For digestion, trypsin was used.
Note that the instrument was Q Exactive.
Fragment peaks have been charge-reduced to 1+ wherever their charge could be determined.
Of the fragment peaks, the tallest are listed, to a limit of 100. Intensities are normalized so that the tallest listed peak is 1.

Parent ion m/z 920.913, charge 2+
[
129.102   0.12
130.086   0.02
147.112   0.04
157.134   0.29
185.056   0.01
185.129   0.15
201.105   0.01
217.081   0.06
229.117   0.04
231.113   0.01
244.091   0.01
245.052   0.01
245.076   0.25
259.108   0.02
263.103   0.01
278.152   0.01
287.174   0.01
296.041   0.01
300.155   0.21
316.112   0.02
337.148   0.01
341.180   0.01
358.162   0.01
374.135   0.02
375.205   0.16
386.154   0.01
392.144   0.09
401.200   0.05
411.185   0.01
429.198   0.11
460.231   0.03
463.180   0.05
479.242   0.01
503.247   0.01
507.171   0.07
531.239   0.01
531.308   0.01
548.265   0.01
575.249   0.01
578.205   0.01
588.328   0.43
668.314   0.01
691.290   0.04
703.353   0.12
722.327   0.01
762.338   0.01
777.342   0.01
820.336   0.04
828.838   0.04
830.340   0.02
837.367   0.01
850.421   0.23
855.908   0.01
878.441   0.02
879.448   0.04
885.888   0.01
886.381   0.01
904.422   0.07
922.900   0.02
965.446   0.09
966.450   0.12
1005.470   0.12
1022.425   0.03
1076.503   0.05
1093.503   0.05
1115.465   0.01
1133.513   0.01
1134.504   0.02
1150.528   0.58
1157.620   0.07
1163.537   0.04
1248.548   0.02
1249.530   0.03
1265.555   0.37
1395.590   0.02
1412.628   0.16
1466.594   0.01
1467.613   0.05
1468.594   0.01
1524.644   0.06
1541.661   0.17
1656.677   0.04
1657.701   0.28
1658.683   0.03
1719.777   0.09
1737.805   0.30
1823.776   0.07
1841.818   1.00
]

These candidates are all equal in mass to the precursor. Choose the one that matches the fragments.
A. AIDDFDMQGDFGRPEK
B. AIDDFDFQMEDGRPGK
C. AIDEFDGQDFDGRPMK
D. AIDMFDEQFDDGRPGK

It is C, AIDEFDGQDFDGRPMK. Counting the matched b and y ions gives 7 for A, 6 for B, 20 for C and 6 for D.

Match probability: 0.99
Matched peaks: y1-H2O at 129.10, y1-NH3 at 130.09, y1 at 147.11, a2 at 157.13, b2 at 185.13, int DE-CO at 217.08, int ID at 229.12, int QD at 244.09, int DE at 245.08, int FD at 263.10, y2 at 278.15, b3 at 300.16, int IDE at 358.16, int DEF-H2O at 374.14, y3 at 375.21, int DEF at 392.14, a4 at 401.20, b4-H2O at 411.19, b4 at 429.20, int DEFD at 507.17, y4 at 531.31, y5 at 588.33, b6 at 691.29, y6 at 703.35, y13-H2O++ at 762.34, y14-NH3++ at 820.34, y14++ at 828.84, y7 at 850.42, y8 at 965.45, y9 at 1093.50, y10-NH3 at 1133.51, y10 at 1150.53, y11 at 1265.56, y12-NH3 at 1395.59, y12 at 1412.63, b13 at 1466.59, y13-NH3 at 1524.64, y13 at 1541.66, y14 at 1656.68